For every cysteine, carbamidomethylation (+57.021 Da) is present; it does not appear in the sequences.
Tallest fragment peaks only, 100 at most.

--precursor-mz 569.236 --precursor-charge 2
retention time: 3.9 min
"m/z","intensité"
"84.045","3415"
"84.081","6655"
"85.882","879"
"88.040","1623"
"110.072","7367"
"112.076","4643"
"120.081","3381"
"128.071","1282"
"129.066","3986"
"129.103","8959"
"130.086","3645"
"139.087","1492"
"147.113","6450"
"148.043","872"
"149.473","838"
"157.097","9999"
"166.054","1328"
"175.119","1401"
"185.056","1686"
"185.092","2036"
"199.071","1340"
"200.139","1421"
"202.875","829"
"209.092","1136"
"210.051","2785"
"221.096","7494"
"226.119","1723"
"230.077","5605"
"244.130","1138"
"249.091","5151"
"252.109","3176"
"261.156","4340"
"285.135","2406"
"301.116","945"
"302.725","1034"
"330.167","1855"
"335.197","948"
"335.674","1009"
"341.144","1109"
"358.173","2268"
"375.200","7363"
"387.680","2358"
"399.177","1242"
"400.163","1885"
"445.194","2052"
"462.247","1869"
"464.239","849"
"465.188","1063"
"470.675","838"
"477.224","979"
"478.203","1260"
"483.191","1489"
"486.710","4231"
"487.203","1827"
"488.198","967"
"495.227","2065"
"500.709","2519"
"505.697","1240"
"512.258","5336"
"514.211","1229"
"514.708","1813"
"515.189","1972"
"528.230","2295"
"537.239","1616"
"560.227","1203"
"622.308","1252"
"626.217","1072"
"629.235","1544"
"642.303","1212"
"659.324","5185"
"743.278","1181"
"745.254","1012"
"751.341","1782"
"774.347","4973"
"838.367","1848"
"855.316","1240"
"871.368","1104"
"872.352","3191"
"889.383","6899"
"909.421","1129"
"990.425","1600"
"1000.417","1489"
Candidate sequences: {"M[Oxidation]TN[Deamidated]DFHNNK": 0.99}
Modifications: oxidation on M1 and deamidation on N3; Elemental formula: C46H68N14O18S; Matched intensity: 60%; Bonds covered: 8 of 8; Source protein: Small ribosomal subunit protein eS17 (rps-17, O01692); Protein's organism: Caenorhabditis elegans
Fragment assignments:
84.081: imm K-NH3
88.040: imm D
110.072: imm H
120.081: imm F
129.103: y1-H2O
130.086: y1-NH3
147.113: y1
185.092: b2-CH4SO
221.096: a2
244.130: y2-NH3
249.091: b2
252.109: int HN
261.156: y2
285.135: int FH
330.167: y5++
358.173: y3-NH3
375.200: y3
387.680: y6++
399.177: int FHN
400.163: int DFH
445.194: y7++
486.710: y8-H2O++
487.203: y8-NH3++
495.227: y4-NH3
512.258: y4
515.189: int N[Deamidated]DFH
537.239: prec-CH4SO++
560.227: prec-H2O++
626.217: b5
642.303: y5-NH3
659.324: y5
774.347: y6
871.368: y7-H2O
872.352: y7-NH3
889.383: y7
990.425: y8

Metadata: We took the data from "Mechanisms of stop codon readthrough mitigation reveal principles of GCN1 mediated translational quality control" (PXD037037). Species in the dataset: Caenorhabditis elegans and Homo sapiens. Digested with trypsin. MS2 spectra: HCD, acquired on Q Exactive HF.